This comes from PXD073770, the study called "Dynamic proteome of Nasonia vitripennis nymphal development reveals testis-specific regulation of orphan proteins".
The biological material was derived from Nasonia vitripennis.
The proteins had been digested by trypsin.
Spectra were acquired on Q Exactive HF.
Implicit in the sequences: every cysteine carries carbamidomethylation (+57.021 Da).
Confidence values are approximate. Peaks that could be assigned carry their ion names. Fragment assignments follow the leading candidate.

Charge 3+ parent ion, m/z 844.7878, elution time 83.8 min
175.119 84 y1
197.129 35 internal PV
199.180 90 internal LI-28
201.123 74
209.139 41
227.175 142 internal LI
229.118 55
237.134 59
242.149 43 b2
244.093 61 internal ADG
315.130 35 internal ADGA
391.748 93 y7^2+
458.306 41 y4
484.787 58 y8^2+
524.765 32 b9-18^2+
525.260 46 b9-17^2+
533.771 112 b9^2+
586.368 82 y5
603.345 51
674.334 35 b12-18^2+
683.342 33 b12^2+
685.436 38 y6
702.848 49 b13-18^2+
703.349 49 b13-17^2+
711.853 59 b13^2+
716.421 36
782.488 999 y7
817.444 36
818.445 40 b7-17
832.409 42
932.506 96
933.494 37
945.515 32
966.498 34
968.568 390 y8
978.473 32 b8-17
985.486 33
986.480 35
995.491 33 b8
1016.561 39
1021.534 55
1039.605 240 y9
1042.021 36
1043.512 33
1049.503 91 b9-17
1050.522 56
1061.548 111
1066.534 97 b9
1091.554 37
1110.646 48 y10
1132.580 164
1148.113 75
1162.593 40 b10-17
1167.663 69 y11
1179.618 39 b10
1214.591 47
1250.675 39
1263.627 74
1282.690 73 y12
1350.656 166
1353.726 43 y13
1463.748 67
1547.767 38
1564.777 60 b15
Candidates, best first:
* QIELHTICALADGAAWPVQGLIR, 0.99
Monoisotopic mass: 2531.3319 Da | Intensity explained: 67% | Cleavages seen: 14 of 22 | Source protein: NADH dehydrogenase [ubiquinone] flavoprotein 1, mitochondrial (100122492, A0A7M6UM57) | Position in protein: 428-450 | Organism: Nasonia vitripennis | Measured neutral mass: 2531.342 Da | Residues whose order the peaks leave open: Q1-I2, E3-C8, G20-I22